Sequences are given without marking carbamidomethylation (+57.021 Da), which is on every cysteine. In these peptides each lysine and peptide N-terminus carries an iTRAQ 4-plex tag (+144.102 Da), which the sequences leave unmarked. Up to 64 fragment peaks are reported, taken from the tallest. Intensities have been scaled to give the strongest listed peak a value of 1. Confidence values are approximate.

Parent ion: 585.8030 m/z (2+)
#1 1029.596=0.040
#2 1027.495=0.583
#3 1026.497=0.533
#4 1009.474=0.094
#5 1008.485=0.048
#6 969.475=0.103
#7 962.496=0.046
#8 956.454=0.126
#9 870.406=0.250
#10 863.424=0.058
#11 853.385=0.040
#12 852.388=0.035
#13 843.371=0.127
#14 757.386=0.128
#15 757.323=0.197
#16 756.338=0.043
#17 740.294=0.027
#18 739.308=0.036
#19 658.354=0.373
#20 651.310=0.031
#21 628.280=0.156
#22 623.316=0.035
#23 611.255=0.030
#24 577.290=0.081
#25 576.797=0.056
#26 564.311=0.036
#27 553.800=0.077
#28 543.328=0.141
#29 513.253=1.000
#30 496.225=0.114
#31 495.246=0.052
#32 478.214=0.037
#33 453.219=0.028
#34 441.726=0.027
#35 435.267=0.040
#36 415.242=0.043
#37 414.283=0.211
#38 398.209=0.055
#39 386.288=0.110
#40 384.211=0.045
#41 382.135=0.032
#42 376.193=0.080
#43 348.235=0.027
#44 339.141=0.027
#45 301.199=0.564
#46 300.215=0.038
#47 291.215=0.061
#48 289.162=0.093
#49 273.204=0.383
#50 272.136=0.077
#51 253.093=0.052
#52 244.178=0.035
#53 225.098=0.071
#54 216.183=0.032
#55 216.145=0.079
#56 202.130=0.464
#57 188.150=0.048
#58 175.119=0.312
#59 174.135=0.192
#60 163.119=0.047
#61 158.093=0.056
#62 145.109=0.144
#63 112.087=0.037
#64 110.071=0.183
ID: GVIEDHSNR
Confidence: 0.99
Theoretical neutral mass: 1169.5911 Da; Intensity explained: 70%; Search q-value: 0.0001; Cleavage: one end was not made by the enzyme
Labelled peaks: immonium H (110.071); immonium R-NH3 (112.087); cleaved tag (145.109); y1-NH3 (158.093); a1 (174.135); y1 (175.119); b1 (202.130); int HS (225.098); int DH (253.093); y2-NH3 (272.136); a2 (273.204); y2 (289.162); b2 (301.199); int HSN (339.141); y3 (376.193); int EDH (382.135); a3 (386.288); b6 2+ (398.209); b3 (414.283); b7 2+ (441.726); y4-H2O (495.246); y4-NH3 (496.225); y4 (513.253); b4 (543.328); precursor-H2O 2+ (576.797); precursor-NH3 2+ (577.290); y5-NH3 (611.255); y5 (628.280); b5 (658.354); y6-H2O (739.308); y6-NH3 (740.294); y6 (757.323); y7-H2O (852.388); y7-NH3 (853.385); y7 (870.406); y8 (969.475)

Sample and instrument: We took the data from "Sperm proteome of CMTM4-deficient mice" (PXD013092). The biological source of the sample is Mus musculus. Recorded for this sample: material: sperm; itraq mix: Cmtm4 knockout and wild type. Proteins were digested with trypsin. Spectra from Q Exactive.